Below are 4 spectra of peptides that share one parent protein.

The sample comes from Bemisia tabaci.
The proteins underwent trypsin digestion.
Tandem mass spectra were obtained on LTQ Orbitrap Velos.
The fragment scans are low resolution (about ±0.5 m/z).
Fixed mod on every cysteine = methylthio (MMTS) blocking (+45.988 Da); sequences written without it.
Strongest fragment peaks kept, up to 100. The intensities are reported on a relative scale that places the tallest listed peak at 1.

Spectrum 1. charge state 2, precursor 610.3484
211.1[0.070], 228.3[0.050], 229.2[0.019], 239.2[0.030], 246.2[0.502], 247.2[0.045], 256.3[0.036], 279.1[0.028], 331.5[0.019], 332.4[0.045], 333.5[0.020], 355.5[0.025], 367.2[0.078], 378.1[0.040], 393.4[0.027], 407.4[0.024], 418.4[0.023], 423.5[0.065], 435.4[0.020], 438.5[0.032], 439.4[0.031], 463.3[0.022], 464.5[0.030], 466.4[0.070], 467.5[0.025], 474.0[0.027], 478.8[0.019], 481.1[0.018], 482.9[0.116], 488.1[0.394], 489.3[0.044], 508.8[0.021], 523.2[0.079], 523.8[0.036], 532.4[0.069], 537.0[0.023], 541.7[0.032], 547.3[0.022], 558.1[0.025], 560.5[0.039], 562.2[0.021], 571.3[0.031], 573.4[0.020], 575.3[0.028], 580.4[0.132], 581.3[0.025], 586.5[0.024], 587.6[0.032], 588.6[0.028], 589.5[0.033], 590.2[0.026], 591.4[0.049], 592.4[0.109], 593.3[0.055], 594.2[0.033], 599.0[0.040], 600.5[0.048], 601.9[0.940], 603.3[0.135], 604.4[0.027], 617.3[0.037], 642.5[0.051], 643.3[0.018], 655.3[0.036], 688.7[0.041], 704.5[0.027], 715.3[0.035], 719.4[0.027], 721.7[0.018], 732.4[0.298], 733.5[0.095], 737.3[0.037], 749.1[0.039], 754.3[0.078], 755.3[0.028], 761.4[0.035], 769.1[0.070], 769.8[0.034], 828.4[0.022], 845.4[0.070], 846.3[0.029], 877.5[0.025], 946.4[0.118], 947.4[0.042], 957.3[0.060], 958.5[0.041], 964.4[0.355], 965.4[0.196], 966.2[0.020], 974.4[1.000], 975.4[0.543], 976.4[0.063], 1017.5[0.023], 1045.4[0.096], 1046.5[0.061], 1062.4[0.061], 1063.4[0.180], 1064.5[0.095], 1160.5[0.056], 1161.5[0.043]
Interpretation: RVPIHELEAR (near certain)
Explained peaks:
y2	246.2
y8++	482.9
y4	488.1
y4 isotope	489.3
b5	603.3
b5 isotope	604.4
y5	617.3
b6-NH3	715.3
b6	732.4
b6 isotope	733.5
y6-NH3	737.3
y6	754.3
y6 isotope	755.3
b7-NH3	828.4
b7	845.4
b7 isotope	846.3
y8-H2O or a8	946.4
y8	964.4
y8 isotope	965.4
b8	974.4
b8 isotope	975.4
a9	1017.5
b9	1045.4
y9	1063.4
y9 isotope	1064.5

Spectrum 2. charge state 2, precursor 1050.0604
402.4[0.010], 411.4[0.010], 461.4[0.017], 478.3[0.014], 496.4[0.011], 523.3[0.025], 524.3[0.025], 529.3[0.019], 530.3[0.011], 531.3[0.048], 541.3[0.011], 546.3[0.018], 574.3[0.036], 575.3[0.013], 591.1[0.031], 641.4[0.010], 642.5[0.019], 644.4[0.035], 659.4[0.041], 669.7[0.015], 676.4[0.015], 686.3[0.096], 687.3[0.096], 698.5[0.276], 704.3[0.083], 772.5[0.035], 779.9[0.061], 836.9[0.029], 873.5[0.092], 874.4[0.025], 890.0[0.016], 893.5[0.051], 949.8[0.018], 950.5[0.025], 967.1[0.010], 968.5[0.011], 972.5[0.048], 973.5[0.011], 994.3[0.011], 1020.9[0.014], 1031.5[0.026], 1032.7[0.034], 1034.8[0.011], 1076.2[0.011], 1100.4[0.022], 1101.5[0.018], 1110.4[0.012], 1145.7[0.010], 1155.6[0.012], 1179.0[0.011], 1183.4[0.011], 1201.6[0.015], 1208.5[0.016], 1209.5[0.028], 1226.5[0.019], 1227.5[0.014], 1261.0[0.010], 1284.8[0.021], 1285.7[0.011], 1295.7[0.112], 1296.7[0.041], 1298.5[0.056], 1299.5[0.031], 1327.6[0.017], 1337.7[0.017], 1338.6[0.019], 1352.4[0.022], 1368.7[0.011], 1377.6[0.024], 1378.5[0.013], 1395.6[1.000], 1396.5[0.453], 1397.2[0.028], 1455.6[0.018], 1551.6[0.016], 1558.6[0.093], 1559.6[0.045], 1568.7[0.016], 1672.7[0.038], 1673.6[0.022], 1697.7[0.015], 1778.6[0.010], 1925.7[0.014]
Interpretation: EALLNYPPTQVTQIEGGLR (near certain)
Explained peaks:
b5-H2O	523.3
b5-NH3	524.3
y5	531.3
y6	644.4
b6-H2O	686.3
b6-NH3	687.3
y13++	698.5
b6	704.3
y7	772.5
y14++	779.9
y15++	836.9
y8	873.5
y8 isotope	874.4
y16++	893.5
y9	972.5
y9 isotope	973.5
y10	1100.4
y10 isotope	1101.5
b11-NH3	1209.5
y12	1298.5
y12 isotope	1299.5
y13-H2O	1377.6
y13-H2O isotope	1378.5
y13	1395.6
y13 isotope	1396.5
y14	1558.6
y14 isotope	1559.6
y15	1672.7
y15 isotope	1673.6

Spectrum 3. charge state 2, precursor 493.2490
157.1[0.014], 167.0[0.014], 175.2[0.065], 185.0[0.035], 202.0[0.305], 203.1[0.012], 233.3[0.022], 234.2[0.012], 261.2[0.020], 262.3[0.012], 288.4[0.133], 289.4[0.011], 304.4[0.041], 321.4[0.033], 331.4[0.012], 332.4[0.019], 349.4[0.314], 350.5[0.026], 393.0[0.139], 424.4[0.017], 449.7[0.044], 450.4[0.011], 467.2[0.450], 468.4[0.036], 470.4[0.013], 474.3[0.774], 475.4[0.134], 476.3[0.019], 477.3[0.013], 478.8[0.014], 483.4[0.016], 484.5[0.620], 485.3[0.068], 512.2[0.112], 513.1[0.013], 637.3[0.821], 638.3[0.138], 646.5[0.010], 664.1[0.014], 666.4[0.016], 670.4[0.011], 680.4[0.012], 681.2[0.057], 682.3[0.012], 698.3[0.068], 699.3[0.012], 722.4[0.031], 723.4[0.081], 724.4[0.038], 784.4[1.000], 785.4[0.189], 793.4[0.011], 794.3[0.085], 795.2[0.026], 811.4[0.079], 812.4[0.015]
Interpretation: SNFYWLR (near certain)
Explained peaks:
y1	175.2
b2-NH3	185.0
b2	202.0
y5++	393.0
y6++	449.7
y3	474.3
y3 isotope	475.4
parent-H2O++	484.5
b4	512.2
b4 isotope	513.1
y4	637.3
y4 isotope	638.3
b5-NH3	681.2
b5-NH3 isotope	682.3
b5	698.3
b5 isotope	699.3
y5	784.4
y5 isotope	785.4
b6-NH3	794.3
b6-NH3 isotope	795.2
b6	811.4
b6 isotope	812.4

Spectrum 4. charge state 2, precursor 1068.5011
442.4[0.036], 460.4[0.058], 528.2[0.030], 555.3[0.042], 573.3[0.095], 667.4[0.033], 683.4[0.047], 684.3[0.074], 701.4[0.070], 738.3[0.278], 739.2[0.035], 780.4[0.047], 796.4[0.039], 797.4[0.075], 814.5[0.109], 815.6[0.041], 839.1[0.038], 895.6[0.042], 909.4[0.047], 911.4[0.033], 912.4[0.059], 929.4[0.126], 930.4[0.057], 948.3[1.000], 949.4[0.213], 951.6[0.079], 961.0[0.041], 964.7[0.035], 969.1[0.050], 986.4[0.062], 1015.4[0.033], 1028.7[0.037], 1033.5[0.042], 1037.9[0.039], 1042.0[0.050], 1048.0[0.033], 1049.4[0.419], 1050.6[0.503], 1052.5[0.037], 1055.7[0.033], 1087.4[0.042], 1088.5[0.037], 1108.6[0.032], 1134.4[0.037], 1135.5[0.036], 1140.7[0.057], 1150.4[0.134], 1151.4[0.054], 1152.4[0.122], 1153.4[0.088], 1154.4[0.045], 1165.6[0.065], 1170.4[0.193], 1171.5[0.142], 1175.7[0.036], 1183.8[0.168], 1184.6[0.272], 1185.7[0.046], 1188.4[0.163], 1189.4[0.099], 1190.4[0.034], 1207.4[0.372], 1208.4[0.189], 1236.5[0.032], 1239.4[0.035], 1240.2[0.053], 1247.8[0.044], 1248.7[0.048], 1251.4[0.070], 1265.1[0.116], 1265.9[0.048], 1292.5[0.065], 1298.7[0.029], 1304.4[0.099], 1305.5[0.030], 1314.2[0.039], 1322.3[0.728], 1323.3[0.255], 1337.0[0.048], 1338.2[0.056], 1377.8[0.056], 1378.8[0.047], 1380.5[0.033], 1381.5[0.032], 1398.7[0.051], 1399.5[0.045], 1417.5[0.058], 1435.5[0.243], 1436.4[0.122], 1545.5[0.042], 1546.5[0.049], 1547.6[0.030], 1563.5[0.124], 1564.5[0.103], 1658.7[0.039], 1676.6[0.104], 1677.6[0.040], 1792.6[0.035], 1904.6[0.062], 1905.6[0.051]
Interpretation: TNMLLQLDGTTPICEDIGR (very likely)
Explained peaks:
b5-H2O	555.3
b5	573.3
b6-NH3	684.3
b6	701.4
y6	738.3
y6 isotope	739.2
b7-H2O	796.4
b7-NH3	797.4
b7	814.5
b7 isotope	815.6
b8-H2O	911.4
b8-NH3	912.4
b8	929.4
y8	948.3
y8 isotope	949.4
b9	986.4
y9	1049.4
b10	1087.4
y10	1150.4
y10 isotope	1151.4
b11-H2O	1170.4
b11	1188.4
b11 isotope	1189.4
y11	1207.4
y11 isotope	1208.4
y12-H2O	1304.4
y12	1322.3
y12 isotope	1323.3
b13-H2O	1380.5
b13	1398.7
b13 isotope	1399.5
y13-H2O	1417.5
y13	1435.5
y13 isotope	1436.4
y14-NH3	1546.5
y14	1563.5
y14 isotope	1564.5
y15 or b15	1676.6
b17	1904.6
b17 isotope	1905.6

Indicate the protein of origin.
Mitochondrial-processing peptidase subunit beta (BEMITA_LOCUS2702, A0A9P0C9D3).

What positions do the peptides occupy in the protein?
EALLNYPPTQVTQIEGGLR (38-56), TNMLLQLDGTTPICEDIGR (394-412), RVPIHELEAR (420-429), SNFYWLR (470-476).

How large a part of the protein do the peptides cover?
12% of the protein: 55 of 477 residues.